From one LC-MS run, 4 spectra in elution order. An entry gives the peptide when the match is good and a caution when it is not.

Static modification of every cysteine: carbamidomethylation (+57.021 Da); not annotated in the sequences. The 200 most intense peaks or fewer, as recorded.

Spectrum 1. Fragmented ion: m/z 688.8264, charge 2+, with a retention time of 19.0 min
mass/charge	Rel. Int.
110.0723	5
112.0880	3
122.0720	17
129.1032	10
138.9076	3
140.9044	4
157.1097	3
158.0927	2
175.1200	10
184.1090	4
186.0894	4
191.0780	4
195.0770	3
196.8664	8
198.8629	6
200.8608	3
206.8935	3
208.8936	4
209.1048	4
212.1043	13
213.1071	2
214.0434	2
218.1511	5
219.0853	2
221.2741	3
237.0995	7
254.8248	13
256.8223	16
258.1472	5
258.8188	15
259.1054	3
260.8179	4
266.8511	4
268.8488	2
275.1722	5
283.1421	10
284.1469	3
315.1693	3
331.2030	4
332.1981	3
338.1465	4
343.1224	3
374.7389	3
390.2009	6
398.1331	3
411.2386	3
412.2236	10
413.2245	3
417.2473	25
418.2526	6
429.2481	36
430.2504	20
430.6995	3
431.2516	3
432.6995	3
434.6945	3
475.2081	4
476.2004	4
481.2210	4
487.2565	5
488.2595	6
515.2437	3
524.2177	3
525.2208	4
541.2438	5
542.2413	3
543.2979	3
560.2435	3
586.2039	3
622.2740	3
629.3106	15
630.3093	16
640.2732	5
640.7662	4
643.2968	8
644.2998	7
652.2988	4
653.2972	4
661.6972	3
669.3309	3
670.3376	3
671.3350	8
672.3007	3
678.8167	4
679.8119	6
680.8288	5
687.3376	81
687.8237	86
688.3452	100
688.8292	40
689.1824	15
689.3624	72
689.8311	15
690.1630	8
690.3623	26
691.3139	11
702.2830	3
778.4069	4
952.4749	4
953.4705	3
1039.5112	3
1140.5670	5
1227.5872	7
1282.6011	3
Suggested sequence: no peptide assigned

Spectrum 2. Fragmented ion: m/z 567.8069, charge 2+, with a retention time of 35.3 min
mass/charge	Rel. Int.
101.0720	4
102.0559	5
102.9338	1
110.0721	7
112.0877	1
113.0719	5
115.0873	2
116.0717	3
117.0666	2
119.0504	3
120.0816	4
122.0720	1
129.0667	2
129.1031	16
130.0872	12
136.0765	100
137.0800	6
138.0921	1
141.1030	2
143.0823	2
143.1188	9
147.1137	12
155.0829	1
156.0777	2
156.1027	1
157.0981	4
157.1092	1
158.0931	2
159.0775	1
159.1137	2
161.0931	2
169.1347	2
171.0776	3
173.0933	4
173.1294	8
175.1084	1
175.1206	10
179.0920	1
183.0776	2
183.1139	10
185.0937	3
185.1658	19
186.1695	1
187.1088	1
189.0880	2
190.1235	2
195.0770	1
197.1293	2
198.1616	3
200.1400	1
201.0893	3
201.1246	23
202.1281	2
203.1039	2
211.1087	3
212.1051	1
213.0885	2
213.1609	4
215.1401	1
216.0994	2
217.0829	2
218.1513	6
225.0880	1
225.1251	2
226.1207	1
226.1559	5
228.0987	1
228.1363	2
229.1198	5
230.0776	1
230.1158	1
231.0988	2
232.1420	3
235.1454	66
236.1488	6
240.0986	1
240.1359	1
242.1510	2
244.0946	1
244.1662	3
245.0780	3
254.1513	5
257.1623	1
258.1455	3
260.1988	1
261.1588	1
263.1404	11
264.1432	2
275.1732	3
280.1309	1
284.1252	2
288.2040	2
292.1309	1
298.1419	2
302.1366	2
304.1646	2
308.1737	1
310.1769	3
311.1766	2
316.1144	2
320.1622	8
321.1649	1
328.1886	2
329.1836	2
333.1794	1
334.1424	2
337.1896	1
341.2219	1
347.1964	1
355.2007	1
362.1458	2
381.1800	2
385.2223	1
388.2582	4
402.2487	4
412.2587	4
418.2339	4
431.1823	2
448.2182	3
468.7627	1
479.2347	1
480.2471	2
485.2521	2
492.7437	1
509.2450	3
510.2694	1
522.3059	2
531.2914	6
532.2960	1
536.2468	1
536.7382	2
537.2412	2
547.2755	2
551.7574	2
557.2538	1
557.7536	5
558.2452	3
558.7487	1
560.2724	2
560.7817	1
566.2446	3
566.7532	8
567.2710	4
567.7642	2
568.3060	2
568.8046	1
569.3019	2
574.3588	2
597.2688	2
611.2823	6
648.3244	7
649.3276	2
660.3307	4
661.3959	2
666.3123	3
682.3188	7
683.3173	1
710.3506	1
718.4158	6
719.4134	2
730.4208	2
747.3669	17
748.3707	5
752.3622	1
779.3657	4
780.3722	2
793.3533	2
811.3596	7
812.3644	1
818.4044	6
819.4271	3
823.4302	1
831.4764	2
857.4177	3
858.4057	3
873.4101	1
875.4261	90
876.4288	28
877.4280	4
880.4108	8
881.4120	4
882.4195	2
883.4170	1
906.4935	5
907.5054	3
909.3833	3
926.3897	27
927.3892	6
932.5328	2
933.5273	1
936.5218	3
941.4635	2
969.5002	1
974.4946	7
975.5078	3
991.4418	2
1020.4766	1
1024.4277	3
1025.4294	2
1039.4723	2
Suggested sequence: EVSTGSSVLQK, probability 80%
Explained peaks: 101.07 Q immonium, 102.06 a1, 129.10 y1-H2O, 130.09 y1-NH3, 147.11 y1, 201.12 a2, 202.13 a2+i, 211.11 b2-H2O, 229.12 b2, 257.16 y2-H2O, 258.15 y2-NH3, 275.17 y2, 298.14 b3-H2O, 388.26 y3, 574.36 y5, 661.40 y6, 718.42 y7, 719.41 y7+i, 906.49 y9

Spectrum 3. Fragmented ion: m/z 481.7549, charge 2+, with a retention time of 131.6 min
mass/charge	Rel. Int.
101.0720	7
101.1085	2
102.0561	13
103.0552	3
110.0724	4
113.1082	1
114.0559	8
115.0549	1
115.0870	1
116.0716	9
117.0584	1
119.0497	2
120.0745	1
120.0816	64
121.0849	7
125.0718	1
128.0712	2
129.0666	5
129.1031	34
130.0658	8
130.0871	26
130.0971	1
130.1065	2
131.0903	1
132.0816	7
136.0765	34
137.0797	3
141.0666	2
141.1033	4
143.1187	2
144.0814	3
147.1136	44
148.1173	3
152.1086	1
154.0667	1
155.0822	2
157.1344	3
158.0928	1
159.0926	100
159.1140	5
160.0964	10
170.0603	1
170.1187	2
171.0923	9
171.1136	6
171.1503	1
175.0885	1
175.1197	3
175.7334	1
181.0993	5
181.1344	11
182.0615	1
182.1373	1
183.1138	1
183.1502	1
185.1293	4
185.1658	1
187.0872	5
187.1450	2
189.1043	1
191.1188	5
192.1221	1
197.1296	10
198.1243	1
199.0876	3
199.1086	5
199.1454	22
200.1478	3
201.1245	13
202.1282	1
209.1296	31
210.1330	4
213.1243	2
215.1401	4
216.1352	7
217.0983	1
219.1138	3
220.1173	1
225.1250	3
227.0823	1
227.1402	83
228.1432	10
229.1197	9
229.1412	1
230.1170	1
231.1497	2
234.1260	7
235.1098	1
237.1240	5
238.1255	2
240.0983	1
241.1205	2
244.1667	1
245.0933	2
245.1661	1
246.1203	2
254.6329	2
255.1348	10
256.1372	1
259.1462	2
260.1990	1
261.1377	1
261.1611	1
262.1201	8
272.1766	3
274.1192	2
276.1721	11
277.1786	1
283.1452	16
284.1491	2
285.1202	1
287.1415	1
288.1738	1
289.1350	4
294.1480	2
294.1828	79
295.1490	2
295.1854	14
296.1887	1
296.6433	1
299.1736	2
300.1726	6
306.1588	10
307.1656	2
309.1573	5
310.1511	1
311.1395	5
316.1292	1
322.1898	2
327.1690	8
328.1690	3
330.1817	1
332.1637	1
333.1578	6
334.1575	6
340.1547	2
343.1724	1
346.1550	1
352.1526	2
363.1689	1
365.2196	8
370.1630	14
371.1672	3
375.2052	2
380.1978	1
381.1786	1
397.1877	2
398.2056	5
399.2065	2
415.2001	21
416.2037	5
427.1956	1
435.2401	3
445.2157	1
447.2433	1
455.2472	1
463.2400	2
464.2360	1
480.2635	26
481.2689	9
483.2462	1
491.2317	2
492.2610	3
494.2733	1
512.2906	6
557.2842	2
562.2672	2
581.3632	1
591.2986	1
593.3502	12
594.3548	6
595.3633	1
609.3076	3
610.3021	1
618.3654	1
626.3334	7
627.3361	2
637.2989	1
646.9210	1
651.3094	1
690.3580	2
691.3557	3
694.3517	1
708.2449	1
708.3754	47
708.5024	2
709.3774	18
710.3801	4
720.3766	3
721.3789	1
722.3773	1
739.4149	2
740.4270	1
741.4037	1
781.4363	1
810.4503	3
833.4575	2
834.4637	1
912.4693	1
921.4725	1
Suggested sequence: none found

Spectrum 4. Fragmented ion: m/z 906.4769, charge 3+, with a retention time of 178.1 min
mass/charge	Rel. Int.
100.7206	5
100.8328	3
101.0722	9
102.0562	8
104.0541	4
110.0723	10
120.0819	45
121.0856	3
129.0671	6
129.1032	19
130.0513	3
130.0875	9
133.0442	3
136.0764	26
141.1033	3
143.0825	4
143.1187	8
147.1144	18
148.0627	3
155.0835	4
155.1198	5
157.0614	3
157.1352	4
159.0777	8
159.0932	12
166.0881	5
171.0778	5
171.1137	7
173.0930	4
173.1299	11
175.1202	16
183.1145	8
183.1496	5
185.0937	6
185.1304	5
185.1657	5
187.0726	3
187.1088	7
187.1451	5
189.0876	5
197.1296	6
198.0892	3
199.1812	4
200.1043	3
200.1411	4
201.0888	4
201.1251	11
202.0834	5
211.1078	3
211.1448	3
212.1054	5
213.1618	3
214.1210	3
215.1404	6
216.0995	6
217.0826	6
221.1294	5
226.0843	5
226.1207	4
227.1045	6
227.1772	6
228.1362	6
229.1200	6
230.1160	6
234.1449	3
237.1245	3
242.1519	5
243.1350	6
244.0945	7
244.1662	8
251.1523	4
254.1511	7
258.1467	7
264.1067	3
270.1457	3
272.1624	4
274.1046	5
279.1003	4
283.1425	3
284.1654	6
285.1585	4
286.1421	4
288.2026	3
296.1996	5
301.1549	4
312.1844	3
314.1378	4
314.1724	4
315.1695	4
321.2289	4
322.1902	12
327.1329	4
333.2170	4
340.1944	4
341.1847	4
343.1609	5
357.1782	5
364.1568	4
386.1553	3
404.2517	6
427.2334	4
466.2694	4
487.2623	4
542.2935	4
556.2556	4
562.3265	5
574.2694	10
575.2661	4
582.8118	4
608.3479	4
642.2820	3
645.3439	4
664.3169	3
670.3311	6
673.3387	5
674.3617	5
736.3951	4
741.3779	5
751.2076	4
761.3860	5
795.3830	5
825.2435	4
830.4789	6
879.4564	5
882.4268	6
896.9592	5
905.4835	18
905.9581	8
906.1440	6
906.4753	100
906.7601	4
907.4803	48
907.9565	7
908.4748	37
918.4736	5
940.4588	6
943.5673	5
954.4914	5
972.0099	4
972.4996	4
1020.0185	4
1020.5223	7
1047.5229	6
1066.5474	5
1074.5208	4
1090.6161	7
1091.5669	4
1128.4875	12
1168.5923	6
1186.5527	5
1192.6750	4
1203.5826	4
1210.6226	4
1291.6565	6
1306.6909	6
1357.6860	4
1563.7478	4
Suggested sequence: no confident match

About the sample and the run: This sample is of Candida albicans origin. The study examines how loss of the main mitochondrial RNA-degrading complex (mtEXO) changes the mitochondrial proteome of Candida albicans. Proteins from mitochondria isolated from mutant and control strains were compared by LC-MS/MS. The peptides come from proteins digested with trypsin. Instrument = LTQ Orbitrap Elite; fragmentation = HCD.